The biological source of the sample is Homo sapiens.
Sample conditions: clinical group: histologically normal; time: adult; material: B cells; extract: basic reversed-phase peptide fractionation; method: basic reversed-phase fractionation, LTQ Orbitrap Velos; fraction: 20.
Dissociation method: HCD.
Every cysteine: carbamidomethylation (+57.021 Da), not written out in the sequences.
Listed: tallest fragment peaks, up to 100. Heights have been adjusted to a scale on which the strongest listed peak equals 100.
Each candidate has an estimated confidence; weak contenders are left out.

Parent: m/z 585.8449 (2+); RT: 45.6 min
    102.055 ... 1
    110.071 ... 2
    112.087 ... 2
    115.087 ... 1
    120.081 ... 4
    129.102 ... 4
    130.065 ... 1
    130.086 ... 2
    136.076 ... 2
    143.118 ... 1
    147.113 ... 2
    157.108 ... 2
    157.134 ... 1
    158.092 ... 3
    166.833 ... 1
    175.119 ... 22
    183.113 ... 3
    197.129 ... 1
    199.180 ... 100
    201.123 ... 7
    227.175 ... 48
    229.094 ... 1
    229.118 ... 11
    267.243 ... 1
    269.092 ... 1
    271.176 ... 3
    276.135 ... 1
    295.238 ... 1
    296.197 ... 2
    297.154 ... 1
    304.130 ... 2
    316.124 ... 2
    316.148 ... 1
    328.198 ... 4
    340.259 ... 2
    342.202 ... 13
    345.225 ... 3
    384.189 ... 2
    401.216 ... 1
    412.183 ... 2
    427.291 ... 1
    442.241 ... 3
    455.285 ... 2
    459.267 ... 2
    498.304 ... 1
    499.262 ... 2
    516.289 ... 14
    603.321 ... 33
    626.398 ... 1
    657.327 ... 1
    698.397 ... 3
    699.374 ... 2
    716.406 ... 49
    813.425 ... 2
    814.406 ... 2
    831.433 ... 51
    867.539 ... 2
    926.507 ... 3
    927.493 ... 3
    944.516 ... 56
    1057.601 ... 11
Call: ILLDLSGNGLR
Confidence: 99%
Modified residues: none
Molecular formula: C51H91N15O16
Calculated mass: 1169.6768 Da
Explained intensity: 91%
Backbone bonds with an ion: 9 of 10
Neutral mass: 1169.675 Da
Stretches of unproven order: G9-L10
Peak labels: 112.087 [R-17 immonium]; 157.108 [y1-18]; 158.092 [y1-17]; 175.119 [y1]; 183.113 [int LS-18]; 199.180 [a2]; 201.123 [int LS]; 227.175 [b2]; 229.094 [int GNG]; 229.118 [int LD]; 271.176 [y2-17]; 316.124 [int SGNG]; 316.148 [int DLS]; 328.198 [y3-17]; 340.259 [b3]; 342.202 [int LLD]; 345.225 [y3]; 427.291 [a4]; 442.241 [y4-17]; 455.285 [b4]; 459.267 [y4]; 499.262 [y5-17]; 516.289 [y5]; 603.321 [y6]; 698.397 [y7-18]; 699.374 [y7-17]; 716.406 [y7]; 813.425 [y8-18]; 814.406 [y8-17]; 831.433 [y8]; 926.507 [y9-18]; 927.493 [y9-17]; 944.516 [y9]; 1057.601 [y10]